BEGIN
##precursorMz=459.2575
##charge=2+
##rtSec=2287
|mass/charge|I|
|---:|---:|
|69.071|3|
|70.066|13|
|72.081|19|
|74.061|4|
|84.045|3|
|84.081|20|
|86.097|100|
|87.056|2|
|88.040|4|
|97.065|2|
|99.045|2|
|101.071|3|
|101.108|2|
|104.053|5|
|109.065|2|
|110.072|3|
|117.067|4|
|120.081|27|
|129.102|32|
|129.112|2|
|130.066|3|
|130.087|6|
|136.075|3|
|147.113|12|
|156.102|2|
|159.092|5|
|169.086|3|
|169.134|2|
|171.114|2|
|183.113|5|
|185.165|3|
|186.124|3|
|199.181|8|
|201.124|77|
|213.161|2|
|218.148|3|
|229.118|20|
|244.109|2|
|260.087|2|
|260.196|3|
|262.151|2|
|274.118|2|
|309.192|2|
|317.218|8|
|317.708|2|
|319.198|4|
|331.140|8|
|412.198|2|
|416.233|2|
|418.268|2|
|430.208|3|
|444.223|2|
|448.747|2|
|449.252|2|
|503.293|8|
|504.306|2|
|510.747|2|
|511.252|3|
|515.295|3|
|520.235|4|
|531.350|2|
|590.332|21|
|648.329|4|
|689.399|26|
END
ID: DLVSWGIK
Posterior probability: 0.99
Source protein: Redox-sensing transcriptional repressor Rex (rex, B0MCI2)
Protein's organism: Anaerostipes caccae
Precursor neutral mass: 916.500 Da
Fragment annotation: 147.11: y_1 | 260.20: y_2 | 317.22: y_3 | 503.29: y_4 | 590.33: y_5 | 689.40: y_6 | 229.12: b_2 | 129.10: y_1-H2O | 130.09: y_1-NH3 | 88.04: a_1 | 201.12: a_2 | 171.11: internal GI | 185.17: internal LV-CO | 213.16: internal LV | 244.11: internal WG | 274.12: internal SW | 331.14: internal SWG | 430.21: internal VSWG | 444.22: internal SWGI | 72.08: imm. V | 84.08: imm. K-NH3 | 86.10: imm. L/I | 101.11: imm. K | 159.09: imm. W

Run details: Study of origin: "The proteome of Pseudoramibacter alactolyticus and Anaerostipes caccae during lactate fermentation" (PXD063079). Species listed for the study: Anaerostipes caccae and Pseudoramibacter alactolyticus. Sample conditions: material: cells; time: mid-exponential phase. Protein cleavage by trypsin. Fragmentation was carried out by HCD, with Q Exactive as the instrument.